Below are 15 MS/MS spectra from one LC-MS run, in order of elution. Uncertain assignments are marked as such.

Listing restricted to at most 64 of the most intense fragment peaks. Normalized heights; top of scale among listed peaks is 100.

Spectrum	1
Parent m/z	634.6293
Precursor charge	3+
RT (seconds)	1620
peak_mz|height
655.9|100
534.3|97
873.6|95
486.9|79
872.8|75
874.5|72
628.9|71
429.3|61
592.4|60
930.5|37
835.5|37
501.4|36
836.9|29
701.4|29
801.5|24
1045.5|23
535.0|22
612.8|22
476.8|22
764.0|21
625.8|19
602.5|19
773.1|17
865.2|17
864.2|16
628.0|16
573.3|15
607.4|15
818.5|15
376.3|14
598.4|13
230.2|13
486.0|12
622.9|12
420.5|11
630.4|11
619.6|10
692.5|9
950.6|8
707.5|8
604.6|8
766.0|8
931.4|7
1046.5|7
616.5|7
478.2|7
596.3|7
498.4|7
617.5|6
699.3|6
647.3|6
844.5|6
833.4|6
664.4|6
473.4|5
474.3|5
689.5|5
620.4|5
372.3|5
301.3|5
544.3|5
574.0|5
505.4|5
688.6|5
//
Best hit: (tmt)-AAEEQGDDQDSEK(tmt) + a sodium ion in place of a proton (+21.982 Da) (site open) [probable, 90%]
Taxon: Homo sapiens
Peak labels: [(301.3, "b1"), (372.3, "b2"), (376.3, "y1"), (473.4, "a3"), (476.8, "b7^2+"), (501.4, "b3"), (505.4, "y2"), (534.3, "b8^2+"), (544.3, "y7^2+"), (592.4, "y3"), (598.4, "b9^2+"), (602.5, "a4"), (628.0, "y9-H2O^2+"), (628.9, "p-H2O^3+"), (630.4, "b4"), (655.9, "b10^2+"), (689.5, "y4-H2O"), (692.5, "y10-H2O^2+"), (699.3, "b11^2+"), (701.4, "y10^2+"), (707.5, "y4"), (764.0, "b12^2+"), (766.0, "y11^2+"), (801.5, "y12^2+"), (818.5, "y5-NH3"), (835.5, "y5"), (950.6, "y6")]

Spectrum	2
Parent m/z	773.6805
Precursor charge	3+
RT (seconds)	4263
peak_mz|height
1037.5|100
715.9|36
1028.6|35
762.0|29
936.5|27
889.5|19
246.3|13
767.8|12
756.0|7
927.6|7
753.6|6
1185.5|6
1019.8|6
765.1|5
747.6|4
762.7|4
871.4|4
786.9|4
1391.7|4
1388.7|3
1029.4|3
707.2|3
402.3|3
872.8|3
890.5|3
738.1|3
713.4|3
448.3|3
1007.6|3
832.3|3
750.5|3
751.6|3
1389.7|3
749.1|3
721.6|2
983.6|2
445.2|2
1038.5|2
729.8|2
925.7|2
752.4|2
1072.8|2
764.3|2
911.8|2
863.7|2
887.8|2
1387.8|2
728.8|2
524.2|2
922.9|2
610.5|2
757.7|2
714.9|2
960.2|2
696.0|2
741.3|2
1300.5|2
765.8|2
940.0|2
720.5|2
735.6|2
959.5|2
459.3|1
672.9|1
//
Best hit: no confident match

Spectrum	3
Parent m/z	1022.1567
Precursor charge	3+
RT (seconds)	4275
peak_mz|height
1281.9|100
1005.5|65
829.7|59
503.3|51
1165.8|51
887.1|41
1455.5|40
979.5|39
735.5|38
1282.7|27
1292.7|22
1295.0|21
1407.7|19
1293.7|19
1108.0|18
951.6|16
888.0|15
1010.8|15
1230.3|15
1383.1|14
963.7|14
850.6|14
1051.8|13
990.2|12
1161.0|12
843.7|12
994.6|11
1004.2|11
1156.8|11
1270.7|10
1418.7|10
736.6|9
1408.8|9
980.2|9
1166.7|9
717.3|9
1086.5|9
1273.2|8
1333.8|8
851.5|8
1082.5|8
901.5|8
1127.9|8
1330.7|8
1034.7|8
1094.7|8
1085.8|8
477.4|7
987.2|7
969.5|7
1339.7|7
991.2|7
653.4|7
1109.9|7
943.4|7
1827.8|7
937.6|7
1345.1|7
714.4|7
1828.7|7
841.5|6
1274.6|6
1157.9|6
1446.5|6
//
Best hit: (tmt)-ASN(deam)GNARPETVTNDDEEALDEETK(tmt) [probable, 95%]
Modified residues: a TMT 6/10/11-plex tag on the N-terminus, deamidation on N3 and a TMT 6/10/11-plex tag on K24; Calculated monoisotopic mass: 3063.4522 Da; Error: -1.3 ppm; Matched intensity: 57%; Taxon: Homo sapiens
Peak labels: [(477.4, "y2"), (503.3, "b3"), (735.5, "y4"), (736.6, "y4 iso1"), (829.7, "b14^2+"), (850.6, "y5"), (851.5, "y5 iso1"), (887.1, "b15^2+"), (901.5, "b7"), (951.6, "b16^2+"), (963.7, "y6"), (969.5, "y15^2+"), (1034.7, "y7"), (1051.8, "b18^2+"), (1082.5, "y17^2+"), (1108.0, "b19^2+"), (1156.8, "b20-H2O^2+"), (1161.0, "y18^2+"), (1165.8, "b20^2+"), (1230.3, "b21^2+"), (1274.6, "y9-H2O"), (1281.9, "y21^2+"), (1292.7, "y9"), (1293.7, "y9 iso1"), (1295.0, "b22^2+"), (1345.1, "b23^2+"), (1407.7, "y10"), (1408.8, "y10 iso1")]

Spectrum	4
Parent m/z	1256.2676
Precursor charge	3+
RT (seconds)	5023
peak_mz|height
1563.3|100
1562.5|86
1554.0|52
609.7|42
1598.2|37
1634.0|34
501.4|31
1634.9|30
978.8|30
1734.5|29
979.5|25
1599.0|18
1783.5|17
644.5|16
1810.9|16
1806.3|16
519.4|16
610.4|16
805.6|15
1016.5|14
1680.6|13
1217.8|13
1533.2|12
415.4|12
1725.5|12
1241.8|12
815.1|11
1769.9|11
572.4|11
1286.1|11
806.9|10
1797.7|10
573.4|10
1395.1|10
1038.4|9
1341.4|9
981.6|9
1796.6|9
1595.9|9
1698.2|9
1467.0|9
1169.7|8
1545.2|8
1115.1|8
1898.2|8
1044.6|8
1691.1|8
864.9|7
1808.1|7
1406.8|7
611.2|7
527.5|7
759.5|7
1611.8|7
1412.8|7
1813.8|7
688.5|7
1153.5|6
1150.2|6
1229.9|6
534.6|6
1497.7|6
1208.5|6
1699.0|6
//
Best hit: (tmt)-AAEAAPPTQEAQGETEPTEQAPDALEQAADTSRR selected as M+1 [outside chance, 30%] or (tmt)-AAEAAPPTQEAQGETEPTEQ(deam)APDALEQAADTSRR [outside chance, 20%] or (tmt)-AAEAAPPTQ(deam)EAQGETEPTEQAPDALEQAADTSRR [outside chance, 15%] or (tmt)-AAEAAPPTQEAQGETEPTEQAPDALEQ(deam)AADTSRR [outside chance, 5%] or something unlisted [outside chance, 30%]
Peak labels (top candidate): [(501.4, "b3"), (519.4, "y4"), (572.4, "b4"), (609.7, "y11^2+"), (688.5, "y6-NH3"), (759.5, "y7-NH3"), (815.1, "y15^2+"), (978.8, "y18^2+"), (1016.5, "y9-NH3"), (1217.8, "y11 or b22^2+"), (1241.8, "y23-H2O^2+"), (1286.1, "y24^2+"), (1412.8, "y13-NH3"), (1562.5, "y29^2+"), (1598.2, "y30^2+"), (1611.8, "y15-NH3"), (1698.2, "y32^2+"), (1796.6, "b33^2+"), (1810.9, "b16")]

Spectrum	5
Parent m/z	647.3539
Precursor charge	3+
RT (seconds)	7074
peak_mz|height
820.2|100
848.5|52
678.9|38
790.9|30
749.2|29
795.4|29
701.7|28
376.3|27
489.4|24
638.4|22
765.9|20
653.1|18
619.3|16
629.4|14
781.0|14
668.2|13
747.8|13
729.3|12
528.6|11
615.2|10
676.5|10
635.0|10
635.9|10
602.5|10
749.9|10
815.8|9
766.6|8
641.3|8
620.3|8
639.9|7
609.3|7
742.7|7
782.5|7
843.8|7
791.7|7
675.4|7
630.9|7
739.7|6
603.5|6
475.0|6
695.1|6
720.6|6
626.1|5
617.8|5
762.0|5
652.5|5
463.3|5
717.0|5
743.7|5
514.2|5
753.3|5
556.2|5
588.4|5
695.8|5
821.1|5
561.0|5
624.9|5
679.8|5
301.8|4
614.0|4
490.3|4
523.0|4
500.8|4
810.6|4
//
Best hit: no confident match

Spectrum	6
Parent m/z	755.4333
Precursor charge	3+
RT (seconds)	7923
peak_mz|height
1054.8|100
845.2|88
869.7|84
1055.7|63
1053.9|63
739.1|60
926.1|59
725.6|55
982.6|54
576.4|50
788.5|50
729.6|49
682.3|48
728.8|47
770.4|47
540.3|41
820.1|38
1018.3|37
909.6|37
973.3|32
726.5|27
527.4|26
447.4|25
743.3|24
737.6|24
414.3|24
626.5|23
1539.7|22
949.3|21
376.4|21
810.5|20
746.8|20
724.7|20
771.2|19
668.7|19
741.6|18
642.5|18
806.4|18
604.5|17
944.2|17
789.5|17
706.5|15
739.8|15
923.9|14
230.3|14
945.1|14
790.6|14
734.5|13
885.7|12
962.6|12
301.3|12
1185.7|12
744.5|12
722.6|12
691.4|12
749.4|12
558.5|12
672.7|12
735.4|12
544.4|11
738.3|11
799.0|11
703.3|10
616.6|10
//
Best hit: no peptide assigned

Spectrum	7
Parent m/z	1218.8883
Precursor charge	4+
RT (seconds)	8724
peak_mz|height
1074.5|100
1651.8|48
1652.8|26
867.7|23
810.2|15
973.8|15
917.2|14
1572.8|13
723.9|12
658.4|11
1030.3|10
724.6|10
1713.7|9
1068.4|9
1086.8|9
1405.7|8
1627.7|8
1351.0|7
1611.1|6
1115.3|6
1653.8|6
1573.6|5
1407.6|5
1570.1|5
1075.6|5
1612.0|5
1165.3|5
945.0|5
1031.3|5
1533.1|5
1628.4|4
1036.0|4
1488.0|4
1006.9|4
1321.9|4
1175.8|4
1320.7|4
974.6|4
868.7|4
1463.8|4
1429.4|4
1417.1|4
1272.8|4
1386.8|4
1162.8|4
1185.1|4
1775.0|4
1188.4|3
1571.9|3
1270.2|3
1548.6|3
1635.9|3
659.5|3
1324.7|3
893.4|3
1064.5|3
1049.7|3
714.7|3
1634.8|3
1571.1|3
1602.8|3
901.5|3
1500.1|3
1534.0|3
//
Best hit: (tmt)-QVQEFLK(tmt)DGDDVIIIGVFK(tmt)GESDPAYQQYQDAANNLR selected as M+1 [uncertain, 50%] or (tmt)-QVQEFLK(tmt)DGDDVIIIGVFK(tmt)GESDPAYQ(deam)QYQDAANNLR [outside chance, 15%] or (tmt)-QVQEFLK(tmt)DGDDVIIIGVFK(tmt)GESDPAYQQ(deam)YQDAANNLR [outside chance, 15%] or something unlisted [outside chance, 20%]
Peak labels (top candidate): [(658.4, "y6"), (659.5, "y6 iso1"), (723.9, "b8^2+"), (810.2, "b10^2+"), (867.7, "b11^2+"), (901.5, "y8"), (917.2, "b12^2+"), (973.8, "b13^2+"), (1030.3, "b14^2+"), (1064.5, "y9"), (1068.4, "b23-H2O^3+"), (1074.5, "b23^3+"), (1086.8, "b15^2+"), (1272.8, "y20^2+"), (1320.7, "y11"), (1405.7, "b31^3+"), (1417.1, "b19^2+"), (1463.8, "y24^2+"), (1611.1, "b23^2+"), (1634.8, "y14-NH3"), (1635.9, "y14-NH3 iso1"), (1651.8, "y14"), (1652.8, "y14 iso1"), (1713.7, "y29^2+")]

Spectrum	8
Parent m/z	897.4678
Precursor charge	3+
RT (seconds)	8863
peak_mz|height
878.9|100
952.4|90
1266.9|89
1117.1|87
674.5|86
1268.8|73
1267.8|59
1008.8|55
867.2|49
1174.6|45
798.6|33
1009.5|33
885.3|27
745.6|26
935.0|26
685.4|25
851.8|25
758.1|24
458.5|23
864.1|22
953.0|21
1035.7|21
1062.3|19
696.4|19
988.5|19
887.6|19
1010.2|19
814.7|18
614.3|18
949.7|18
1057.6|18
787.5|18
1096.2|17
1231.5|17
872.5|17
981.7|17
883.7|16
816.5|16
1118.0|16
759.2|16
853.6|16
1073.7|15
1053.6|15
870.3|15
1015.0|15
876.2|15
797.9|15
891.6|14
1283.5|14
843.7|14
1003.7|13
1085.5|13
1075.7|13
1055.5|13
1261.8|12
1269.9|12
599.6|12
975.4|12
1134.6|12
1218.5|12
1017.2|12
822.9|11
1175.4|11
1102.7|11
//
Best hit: (tmt)-LDSLGLC(cam)SVSC(cam)ALEFIPNSK(tmt), carrying a sodium ion in place of a proton (+21.982 Da) at an undetermined site [probable, 90%]
Taxon: Homo sapiens
Peak labels: [(458.5, "b2"), (674.5, "y4"), (787.5, "y5"), (878.9, "b14^2+"), (891.6, "p-H2O^3+"), (952.4, "b15^2+"), (988.5, "b7 or y15^2+"), (1009.5, "b16^2+"), (1017.2, "y16^2+"), (1057.6, "b17^2+ or b8-H2O"), (1073.7, "y17^2+"), (1075.7, "b8"), (1085.5, "y7"), (1117.1, "y18^2+"), (1174.6, "b9 or y19^2+"), (1261.8, "b10")]

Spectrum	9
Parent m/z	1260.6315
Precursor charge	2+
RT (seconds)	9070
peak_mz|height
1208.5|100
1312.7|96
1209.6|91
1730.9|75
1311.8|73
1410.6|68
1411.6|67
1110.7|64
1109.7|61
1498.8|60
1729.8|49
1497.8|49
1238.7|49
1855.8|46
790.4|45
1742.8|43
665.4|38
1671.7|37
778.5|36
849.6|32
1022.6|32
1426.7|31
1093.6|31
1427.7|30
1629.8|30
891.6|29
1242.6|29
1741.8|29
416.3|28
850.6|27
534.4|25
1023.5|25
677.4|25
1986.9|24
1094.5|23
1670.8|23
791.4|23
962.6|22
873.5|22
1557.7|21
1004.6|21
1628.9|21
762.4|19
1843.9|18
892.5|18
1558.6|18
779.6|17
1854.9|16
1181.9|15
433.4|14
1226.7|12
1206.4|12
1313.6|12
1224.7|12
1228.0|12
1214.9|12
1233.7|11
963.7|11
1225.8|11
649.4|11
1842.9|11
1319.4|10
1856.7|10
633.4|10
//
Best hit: (tmt)-ADC(cam)TITMADSDFLALMTGK(tmt) selected as M+1 [secure, 99%]
Modified residues: a TMT 6/10/11-plex tag on the N-terminus, carbamidomethylation on C3 and a TMT 6/10/11-plex tag on K19; Calculated monoisotopic mass: 2518.2523 Da; Matched intensity: 65%; Taxon: Homo sapiens
Peak labels: [(416.3, "b2 or y2-NH3"), (433.4, "y2"), (534.4, "y3"), (649.4, "a4"), (665.4, "y4"), (677.4, "b4"), (762.4, "a5"), (778.5, "y5"), (779.6, "y5 iso1"), (790.4, "b5"), (791.4, "b5 iso1"), (849.6, "y6"), (873.5, "b6-H2O"), (891.6, "b6"), (892.5, "b6 iso1"), (962.6, "y7"), (963.7, "y7 iso1"), (1004.6, "b7-H2O"), (1022.6, "b7"), (1023.5, "b7 iso1"), (1093.6, "b8"), (1094.5, "b8 iso1"), (1109.7, "y8"), (1208.5, "b9"), (1209.6, "b9 iso1"), (1224.7, "y9"), (1225.8, "y9 iso1"), (1311.8, "y10"), (1410.6, "b11"), (1411.6, "b11 iso1"), (1426.7, "y11"), (1427.7, "y11 iso1"), (1497.8, "y12"), (1557.7, "b12"), (1558.6, "b12 iso1"), (1628.9, "y13"), (1670.8, "b13"), (1729.8, "y14"), (1741.8, "b14"), (1842.9, "y15"), (1854.9, "b15")]

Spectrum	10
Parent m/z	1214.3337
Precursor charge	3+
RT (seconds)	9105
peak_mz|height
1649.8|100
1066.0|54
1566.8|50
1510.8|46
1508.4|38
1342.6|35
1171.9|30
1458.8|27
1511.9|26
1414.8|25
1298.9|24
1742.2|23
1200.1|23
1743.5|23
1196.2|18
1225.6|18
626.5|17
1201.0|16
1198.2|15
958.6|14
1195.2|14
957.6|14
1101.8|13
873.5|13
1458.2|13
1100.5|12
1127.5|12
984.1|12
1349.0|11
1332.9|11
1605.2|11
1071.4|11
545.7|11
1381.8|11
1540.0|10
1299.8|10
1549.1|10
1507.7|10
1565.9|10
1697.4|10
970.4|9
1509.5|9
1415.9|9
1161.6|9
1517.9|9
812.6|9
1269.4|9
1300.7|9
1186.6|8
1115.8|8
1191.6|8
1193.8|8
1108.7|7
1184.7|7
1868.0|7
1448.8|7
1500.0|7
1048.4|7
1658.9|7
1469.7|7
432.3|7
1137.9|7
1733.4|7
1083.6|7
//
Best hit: (tmt)-LPADVSPINYSLC(cam)LK(tmt)PDLLDFTFEGK(tmt) selected as M+1 [uncertain, 45%] or (tmt)-LPADVSPIN(deam)YSLC(cam)LK(tmt)PDLLDFTFEGK(tmt) [uncertain, 40%] or something unlisted [outside chance, 15%]
Taxon: Homo sapiens
Peak labels (top candidate): [(626.5, "b4"), (812.6, "b6"), (957.6, "y6"), (1066.0, "b15^2+"), (1071.4, "y14^2+"), (1108.7, "a9"), (1127.5, "y15^2+"), (1171.9, "b17^2+"), (1298.9, "y9"), (1342.6, "b20^2+"), (1414.8, "y20^2+"), (1500.0, "b12"), (1510.8, "y11"), (1511.9, "y11 iso1"), (1540.0, "b23^2+"), (1649.8, "y25^2+"), (1868.0, "y12")]

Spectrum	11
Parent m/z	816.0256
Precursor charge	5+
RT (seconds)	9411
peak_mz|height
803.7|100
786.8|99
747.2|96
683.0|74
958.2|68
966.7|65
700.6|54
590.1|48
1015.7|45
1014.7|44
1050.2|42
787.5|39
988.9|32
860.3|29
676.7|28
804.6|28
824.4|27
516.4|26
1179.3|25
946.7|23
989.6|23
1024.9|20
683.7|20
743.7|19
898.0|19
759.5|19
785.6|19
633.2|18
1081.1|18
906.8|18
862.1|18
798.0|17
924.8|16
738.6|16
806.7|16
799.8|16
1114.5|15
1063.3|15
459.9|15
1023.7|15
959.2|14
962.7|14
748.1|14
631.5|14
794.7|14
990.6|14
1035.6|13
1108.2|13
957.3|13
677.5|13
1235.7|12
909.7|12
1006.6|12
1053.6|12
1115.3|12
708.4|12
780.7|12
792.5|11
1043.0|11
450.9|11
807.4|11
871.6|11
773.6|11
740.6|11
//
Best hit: (tmt)-DAMQYASESK(tmt)DTELAEELLQWFLQEEK(tmt)R selected as M+1 [secure, 98%]
Modified residues: a TMT 6/10/11-plex tag on the N-terminus, a TMT 6/10/11-plex tag on K10 and a TMT 6/10/11-plex tag on K27; Calculated monoisotopic mass: 4074.0864 Da; Matched intensity: 38%; Taxon: Homo sapiens
Peak labels: [(459.9, "y5^2+"), (516.4, "y6^2+"), (590.1, "y7^2+"), (683.0, "y8^2+"), (747.2, "y9^2+"), (785.6, "b10^2+"), (803.7, "y10^2+"), (958.2, "b13^2+"), (1014.7, "b14^2+"), (1024.9, "y14^2+"), (1050.2, "b15^2+"), (1081.1, "y15^2+"), (1114.5, "b16^2+"), (1179.3, "b17^2+"), (1235.7, "b18^2+")]

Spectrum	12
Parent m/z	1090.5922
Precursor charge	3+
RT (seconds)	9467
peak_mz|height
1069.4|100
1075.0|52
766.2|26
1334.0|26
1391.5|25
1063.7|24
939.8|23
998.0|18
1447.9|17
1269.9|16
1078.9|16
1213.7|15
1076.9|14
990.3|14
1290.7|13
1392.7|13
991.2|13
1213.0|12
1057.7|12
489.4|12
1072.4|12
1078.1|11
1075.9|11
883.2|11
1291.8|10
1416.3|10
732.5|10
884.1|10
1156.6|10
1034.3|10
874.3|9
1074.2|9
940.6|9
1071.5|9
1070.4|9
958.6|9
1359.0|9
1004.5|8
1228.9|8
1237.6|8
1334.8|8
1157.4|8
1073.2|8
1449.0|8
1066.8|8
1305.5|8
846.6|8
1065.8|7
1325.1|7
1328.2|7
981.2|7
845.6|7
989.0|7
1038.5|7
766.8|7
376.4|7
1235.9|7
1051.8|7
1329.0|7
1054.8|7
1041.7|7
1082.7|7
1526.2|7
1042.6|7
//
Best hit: (tmt)-RGPTGVIATTMTDSFLTGQ(deam)M(ox)LLQDLK(tmt) [favoured, 75%] or (tmt)-RGPTGVIATTMTDSFLTGQM(ox)LLQDLK(tmt) selected as M+1 [outside chance, 10%] or something unlisted [outside chance, 15%]
Taxon: Homo sapiens
Peak labels (top candidate): [(376.4, "y1"), (489.4, "y2"), (732.5, "y4"), (766.2, "b13^2+"), (845.6, "y5"), (874.3, "b15-H2O^2+"), (883.2, "b15^2+"), (939.8, "b16^2+"), (958.6, "y6"), (981.2, "b17-H2O^2+"), (990.3, "b17^2+"), (1054.8, "a9"), (1065.8, "b9-NH3"), (1074.2, "b19-H2O^2+"), (1075.0, "b19-NH3^2+"), (1082.7, "b9"), (1156.6, "b20^2+"), (1237.6, "y20^2+"), (1269.9, "b22^2+"), (1334.0, "b23^2+"), (1391.5, "b24^2+"), (1447.9, "b25^2+")]

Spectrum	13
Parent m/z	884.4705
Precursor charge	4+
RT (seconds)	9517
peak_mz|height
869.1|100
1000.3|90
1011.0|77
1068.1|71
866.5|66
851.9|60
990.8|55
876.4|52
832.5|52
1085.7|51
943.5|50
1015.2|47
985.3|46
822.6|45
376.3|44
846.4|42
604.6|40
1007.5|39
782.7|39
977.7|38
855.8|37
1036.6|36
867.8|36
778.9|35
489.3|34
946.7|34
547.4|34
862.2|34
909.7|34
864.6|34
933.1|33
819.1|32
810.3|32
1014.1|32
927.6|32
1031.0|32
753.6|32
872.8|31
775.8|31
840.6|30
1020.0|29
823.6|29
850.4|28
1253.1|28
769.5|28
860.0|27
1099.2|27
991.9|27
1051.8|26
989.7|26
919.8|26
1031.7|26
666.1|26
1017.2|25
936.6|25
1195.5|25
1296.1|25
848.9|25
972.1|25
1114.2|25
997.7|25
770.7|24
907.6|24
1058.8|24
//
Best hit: (tmt)-M(ox)VLQNLSPEADLSPENMITMFPLLVEK(tmt) selected as M+1 [outside chance, 35%] or (tmt)-M(ox)VLQNLSPEADLSPEN(deam)MITMFPLLVEK(tmt) [outside chance, 35%] or something unlisted [outside chance, 30%]
Peak labels (top candidate): [(376.3, "y1"), (604.6, "y3"), (822.6, "b13^2+"), (927.6, "y6"), (989.7, "y15^2+"), (1031.7, "b7"), (1296.1, "y21^2+")]

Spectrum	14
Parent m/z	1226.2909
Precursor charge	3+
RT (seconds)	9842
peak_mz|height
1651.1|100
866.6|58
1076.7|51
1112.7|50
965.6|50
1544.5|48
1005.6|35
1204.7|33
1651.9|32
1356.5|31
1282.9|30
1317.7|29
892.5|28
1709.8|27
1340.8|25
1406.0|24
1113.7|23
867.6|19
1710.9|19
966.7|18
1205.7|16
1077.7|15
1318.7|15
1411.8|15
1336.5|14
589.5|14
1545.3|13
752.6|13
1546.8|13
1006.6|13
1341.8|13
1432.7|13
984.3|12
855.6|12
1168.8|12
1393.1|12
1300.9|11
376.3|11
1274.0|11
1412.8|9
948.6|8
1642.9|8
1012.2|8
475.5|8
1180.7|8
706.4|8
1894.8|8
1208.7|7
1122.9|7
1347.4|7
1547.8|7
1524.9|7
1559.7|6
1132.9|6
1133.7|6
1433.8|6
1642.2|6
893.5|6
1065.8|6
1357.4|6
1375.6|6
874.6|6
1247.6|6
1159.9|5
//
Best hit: (tmt)-SEMESVLAQLDNYGQQELADLFVNYNVK(tmt) selected as M+1 [favoured, 70%] or (tmt)-SEMESVLAQLDNYGQQ(deam)ELADLFVNYNVK(tmt) [outside chance, 15%] or (tmt)-SEMESVLAQLDN(deam)YGQQELADLFVNYNVK(tmt) [outside chance, 5%]
Taxon: Homo sapiens
Peak labels (top candidate): [(376.3, "y1"), (475.5, "y2"), (589.5, "y3"), (706.4, "b4"), (752.6, "y4"), (855.6, "b13^2+"), (866.6, "y5"), (867.6, "y5 iso1"), (874.6, "b6-H2O"), (892.5, "b6"), (893.5, "b6 iso1"), (965.6, "y6"), (966.7, "y6 iso1"), (984.3, "y15^2+"), (1005.6, "b7"), (1006.6, "b7 iso1"), (1012.2, "b16^2+"), (1065.8, "y16^2+"), (1076.7, "b17^2+ or b8"), (1112.7, "y7"), (1113.7, "y7 iso1"), (1122.9, "y17^2+"), (1159.9, "b19-H2O^2+"), (1168.8, "b19^2+"), (1204.7, "b9"), (1205.7, "b9 iso1"), (1208.7, "y8-NH3"), (1274.0, "b21-H2O^2+"), (1282.9, "b21^2+"), (1300.9, "y20^2+"), (1317.7, "b10"), (1318.7, "b10 iso1"), (1336.5, "y21^2+"), (1340.8, "y9"), (1341.8, "y9 iso1"), (1347.4, "b22-H2O^2+"), (1356.5, "b22^2+"), (1393.1, "y22^2+"), (1406.0, "b23^2+"), (1411.8, "y10"), (1412.8, "y10 iso1"), (1432.7, "b11"), (1433.8, "b11 iso1"), (1524.9, "y11"), (1544.5, "b25^2+"), (1546.8, "b12"), (1547.8, "b12 iso1"), (1651.1, "b27^2+"), (1709.8, "b13"), (1710.9, "b13 iso1"), (1894.8, "b15")]

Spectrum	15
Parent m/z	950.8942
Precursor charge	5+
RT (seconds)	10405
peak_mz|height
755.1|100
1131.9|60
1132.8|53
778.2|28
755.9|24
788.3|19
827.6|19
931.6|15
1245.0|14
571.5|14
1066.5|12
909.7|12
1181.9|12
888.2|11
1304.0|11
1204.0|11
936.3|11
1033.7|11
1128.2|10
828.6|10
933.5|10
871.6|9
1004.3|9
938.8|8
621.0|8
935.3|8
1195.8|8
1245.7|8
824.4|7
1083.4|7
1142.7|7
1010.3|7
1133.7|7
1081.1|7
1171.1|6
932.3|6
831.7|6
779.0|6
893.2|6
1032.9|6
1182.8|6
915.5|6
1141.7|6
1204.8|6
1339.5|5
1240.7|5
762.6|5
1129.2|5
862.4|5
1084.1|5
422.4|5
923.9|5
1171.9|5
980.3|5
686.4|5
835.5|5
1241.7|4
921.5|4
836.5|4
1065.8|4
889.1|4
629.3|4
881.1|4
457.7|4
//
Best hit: (tmt)-GSTPEAAAQVVQWVSFADSDIVPPASTWVFPTLGIMHHN(deam)K(tmt) [uncertain, 40%] or (tmt)-GSTPEAAAQVVQWVSFADSDIVPPASTWVFPTLGIMHHNK(tmt) selected as M+1 [outside chance, 15%] or something unlisted [uncertain, 45%]
Peak labels (top candidate): [(571.5, "b10^2+"), (621.0, "b11^2+"), (778.2, "b13^2+"), (827.6, "b14^2+"), (931.6, "y23^3+"), (1004.3, "y25^3+"), (1066.5, "y7"), (1131.9, "y18^2+"), (1141.7, "b10"), (1181.9, "y19^2+"), (1204.0, "y30^3+"), (1240.7, "b11"), (1241.7, "b11 iso1"), (1245.0, "b22^2+"), (1339.5, "y22^2+")]

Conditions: The sample was sourced from Homo sapiens. Proteins were cut into peptides with trypsin. Instrument = Orbitrap Fusion Lumos; fragmentation = CID. Expect fragment mass errors of up to 0.5 m/z.